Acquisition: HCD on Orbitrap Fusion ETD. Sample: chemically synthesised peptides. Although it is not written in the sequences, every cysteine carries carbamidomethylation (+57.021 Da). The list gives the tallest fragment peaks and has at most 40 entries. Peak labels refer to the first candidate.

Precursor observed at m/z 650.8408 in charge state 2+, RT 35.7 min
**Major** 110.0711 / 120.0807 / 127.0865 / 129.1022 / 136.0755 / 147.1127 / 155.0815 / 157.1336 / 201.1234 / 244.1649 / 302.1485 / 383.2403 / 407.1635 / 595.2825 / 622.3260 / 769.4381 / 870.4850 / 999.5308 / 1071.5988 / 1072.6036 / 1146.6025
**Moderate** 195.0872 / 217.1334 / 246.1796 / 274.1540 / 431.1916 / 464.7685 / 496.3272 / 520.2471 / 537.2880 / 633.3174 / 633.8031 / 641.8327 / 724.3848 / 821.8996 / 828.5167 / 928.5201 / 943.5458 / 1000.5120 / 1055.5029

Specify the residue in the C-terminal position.
K = lysine.

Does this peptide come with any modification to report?
None.

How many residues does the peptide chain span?
11 residues long.

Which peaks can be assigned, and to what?
870.4850 (y(7)) | 999.5308 (y(8)) | 155.0815 (b(2)) | 127.0865 (a(2)) | 120.0807 (imm F) | 1146.6025 (y(9)) | 383.2403 (y(3)) | 769.4381 (y(6)) | 147.1127 (y(1)) | 302.1485 (b(3)) | 129.1022 (y(1)-H2O) | 622.3260 (y(10)^2) | 110.0711 (imm H) | 641.8327 (p-H2O^2) | 246.1796 (y(2)) | 496.3272 (y(4)) | 431.1916 (b(4)) | 274.1540 (a(3)) | 1055.5029 (b(9))

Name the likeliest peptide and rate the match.
1. GPFETCLLHVK, probability 99%

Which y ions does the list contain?
y1, y2, y3, y4, y6, y7, y8, y9 and y10.

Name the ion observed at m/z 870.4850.
The ion y(7) gives the peak at m/z 870.4850; it corresponds to the last 7 residues (TCLLHVK), charge 1+.